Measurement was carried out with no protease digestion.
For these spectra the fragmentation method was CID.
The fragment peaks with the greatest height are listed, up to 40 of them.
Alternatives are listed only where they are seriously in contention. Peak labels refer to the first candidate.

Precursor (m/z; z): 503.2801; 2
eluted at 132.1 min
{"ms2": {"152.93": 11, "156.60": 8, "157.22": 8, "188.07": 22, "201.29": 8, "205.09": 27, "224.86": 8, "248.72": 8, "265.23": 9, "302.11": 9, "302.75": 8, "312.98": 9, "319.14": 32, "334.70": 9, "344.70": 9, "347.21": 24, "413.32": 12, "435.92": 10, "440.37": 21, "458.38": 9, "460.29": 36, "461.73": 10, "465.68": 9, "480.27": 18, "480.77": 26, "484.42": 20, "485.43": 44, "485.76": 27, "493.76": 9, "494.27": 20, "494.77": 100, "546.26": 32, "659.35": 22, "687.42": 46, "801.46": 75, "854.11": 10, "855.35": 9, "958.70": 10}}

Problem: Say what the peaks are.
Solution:
m/z 205.09: y_1
m/z 319.14: y_2
m/z 546.26: y_5
m/z 659.35: y_6
m/z 347.21: b_3
m/z 460.29: b_4
m/z 687.42: b_7
m/z 801.46: b_8
m/z 302.11: y_2-NH3
m/z 494.27: precursor-H2O^2
m/z 494.77: precursor-NH3^2

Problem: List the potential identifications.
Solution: KAFLGGLNW (secure)